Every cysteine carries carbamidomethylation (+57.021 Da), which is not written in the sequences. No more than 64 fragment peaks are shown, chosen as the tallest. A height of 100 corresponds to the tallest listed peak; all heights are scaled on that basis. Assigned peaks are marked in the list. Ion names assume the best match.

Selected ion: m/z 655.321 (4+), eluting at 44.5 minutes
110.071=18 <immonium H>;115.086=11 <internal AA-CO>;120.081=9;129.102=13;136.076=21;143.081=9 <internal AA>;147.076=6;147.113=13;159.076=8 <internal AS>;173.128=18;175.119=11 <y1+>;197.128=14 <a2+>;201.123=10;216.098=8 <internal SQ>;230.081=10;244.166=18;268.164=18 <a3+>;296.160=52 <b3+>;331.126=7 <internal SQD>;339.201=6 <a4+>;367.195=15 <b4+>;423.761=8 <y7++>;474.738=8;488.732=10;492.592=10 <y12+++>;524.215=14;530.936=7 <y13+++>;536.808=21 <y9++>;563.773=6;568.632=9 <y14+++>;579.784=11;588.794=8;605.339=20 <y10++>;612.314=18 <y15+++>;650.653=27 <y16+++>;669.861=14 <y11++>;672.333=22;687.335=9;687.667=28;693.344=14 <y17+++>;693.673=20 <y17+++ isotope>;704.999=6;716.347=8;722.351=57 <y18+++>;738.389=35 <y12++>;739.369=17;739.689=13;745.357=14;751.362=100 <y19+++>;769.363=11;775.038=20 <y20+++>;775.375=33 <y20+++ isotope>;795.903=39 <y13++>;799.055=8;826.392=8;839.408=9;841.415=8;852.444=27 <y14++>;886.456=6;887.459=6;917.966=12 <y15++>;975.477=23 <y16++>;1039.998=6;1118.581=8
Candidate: (-17.03)-QLAASSQDMIDHEHPESTRLTIR (99%)
Mods: cyclisation to pyroglutamate on the N-terminus
Share of listed intensity explained: 66%
Precursor neutral mass: 2617.255 Da

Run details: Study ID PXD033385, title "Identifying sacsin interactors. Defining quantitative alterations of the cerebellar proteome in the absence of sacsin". Species in the dataset: Homo sapiens and Mus musculus. Sample details: strain: C57BL/6; material: cerebellum; genotype: Sacs knockout; extract: whole tissue lysate (8 M urea); method: Orbitrap Exploris 480. The protein sample was treated with trypsin for digestion. MS2 fragmentation method: HCD.